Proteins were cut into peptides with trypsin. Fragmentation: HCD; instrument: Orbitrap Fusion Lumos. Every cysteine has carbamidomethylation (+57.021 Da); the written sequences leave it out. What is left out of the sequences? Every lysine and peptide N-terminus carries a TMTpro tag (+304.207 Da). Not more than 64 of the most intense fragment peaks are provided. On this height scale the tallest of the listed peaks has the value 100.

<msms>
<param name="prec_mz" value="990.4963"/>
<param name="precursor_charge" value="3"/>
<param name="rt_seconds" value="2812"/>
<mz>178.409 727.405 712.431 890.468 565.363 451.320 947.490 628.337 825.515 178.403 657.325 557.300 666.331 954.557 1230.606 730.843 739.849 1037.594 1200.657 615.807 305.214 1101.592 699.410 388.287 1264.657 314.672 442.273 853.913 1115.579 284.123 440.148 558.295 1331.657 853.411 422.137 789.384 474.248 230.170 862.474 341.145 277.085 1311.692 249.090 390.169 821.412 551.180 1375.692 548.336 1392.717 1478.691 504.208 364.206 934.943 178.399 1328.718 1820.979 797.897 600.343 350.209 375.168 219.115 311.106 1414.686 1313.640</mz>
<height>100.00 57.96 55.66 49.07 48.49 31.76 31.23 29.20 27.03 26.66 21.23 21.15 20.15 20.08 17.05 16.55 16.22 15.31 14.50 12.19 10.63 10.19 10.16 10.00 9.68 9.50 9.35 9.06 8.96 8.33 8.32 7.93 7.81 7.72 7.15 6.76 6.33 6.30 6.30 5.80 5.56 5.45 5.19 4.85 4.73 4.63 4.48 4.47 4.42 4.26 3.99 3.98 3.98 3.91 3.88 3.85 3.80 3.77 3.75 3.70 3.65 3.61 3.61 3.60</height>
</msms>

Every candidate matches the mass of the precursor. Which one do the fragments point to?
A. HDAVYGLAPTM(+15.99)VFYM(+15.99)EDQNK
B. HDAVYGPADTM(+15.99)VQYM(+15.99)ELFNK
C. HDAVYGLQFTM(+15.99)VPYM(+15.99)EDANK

B, sequence HDAVYGPADTM(+15.99)VQYM(+15.99)ELFNK. Ion matches (b and y): 11 for A, 28 for B and 11 for C.

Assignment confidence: 0.99
Assignments: 451.32: y(1) | 565.36: y(2) | 712.43: y(3) | 825.52: y(4) | 954.56: y(5) | 1101.59: y(6) | 1264.66: y(7) | 1392.72: y(8) | 442.27: b(1) | 557.30: b(2) | 628.34: b(3) | 314.67: b(3)(2+) | 727.41: b(4) | 364.21: b(4)(2+) | 890.47: b(5) | 947.49: b(6) | 474.25: b(6)(2+) | 1115.58: b(8) | 558.30: b(8)(2+) | 1230.61: b(9) | 615.81: b(9)(2+) | 1331.66: b(10) | 666.33: b(10)(2+) | 1478.69: b(11) | 739.85: b(11)(2+) | 789.38: b(12)(2+) | 853.41: b(13)(2+) | 934.94: b(14)(2+) | 548.34: y(2)-17 | 1037.59: y(6)-64 | 1200.66: y(7)-64 | 1328.72: y(8)-64 | 1375.69: y(8)-17 | 1313.64: b(10)-18 | 657.33: b(10)-18(2+) | 1414.69: b(11)-64 | 730.84: b(11)-18(2+) | 600.34: a(3) | 699.41: a(4) | 862.47: a(5) | 249.09: TM(+15.99) internal | 277.09: M(+15.99)E internal | 284.12: PAD internal | 311.11: YM(+15.99) internal | 341.15: GPAD internal | 375.17: M(+15.99)VQ internal | 390.17: M(+15.99)EL internal | 422.14: YM(+15.99)E-18 internal | 440.15: YM(+15.99)E internal | 305.21: whole tag | 853.91: b(13)(2+) 13C